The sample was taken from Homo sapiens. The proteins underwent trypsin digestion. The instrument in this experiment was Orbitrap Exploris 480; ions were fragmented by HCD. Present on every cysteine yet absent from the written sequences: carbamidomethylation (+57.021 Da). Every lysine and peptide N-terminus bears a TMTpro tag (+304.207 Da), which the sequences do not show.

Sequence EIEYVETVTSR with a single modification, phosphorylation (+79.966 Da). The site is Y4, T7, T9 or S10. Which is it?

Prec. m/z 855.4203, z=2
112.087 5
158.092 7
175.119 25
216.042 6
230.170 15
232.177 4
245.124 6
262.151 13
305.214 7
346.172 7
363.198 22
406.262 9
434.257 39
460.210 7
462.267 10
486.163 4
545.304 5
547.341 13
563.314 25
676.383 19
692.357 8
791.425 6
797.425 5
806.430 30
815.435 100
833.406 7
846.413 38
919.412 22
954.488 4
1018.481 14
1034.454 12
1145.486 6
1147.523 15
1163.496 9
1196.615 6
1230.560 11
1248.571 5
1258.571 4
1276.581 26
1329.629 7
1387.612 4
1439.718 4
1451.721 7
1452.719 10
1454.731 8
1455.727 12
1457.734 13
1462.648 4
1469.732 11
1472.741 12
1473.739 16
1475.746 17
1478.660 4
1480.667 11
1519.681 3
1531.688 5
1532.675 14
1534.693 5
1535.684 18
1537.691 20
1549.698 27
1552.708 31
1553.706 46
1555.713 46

It is Y4, and not T7, that fits y5 at 563.314, b4 at 919.412 and b6 at 1147.523. Modification at Y4 explains y3 at 363.198, y5 at 563.314 and b4 at 919.412; modification at T9 does not. Checked against y3 at 363.198, y5 at 563.314 and b4 at 919.412: Y4 fits, no fit for S10. The site turns out to be Y4: EIEY(+79.97)VETVTSR.

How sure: 0.99
Identified fragments:
ion	m/z
imm. R-NH3	112.087
y1-NH3	158.092
y1	175.119
imm. Y(ph)	216.042
y2-NH3	245.124
y2	262.151
whole tag	305.214
y3-NH3	346.172
y3	363.198
a1	406.262
b1	434.257
y4	462.267
internal IEY(+79.97)	486.163
y5-H2O	545.304
b2	547.341
y5	563.314
b3	676.383
y6	692.357
y7	791.425
precursor-H3PO4++	806.430
precursor-H2O++	846.413
b4	919.412
b5	1018.481
y8	1034.454
y9-H2O	1145.486
b6	1147.523
y9	1163.496
b7-H2O	1230.560
b7	1248.571
y10-H2O	1258.571
y10	1276.581
b8-H2O	1329.629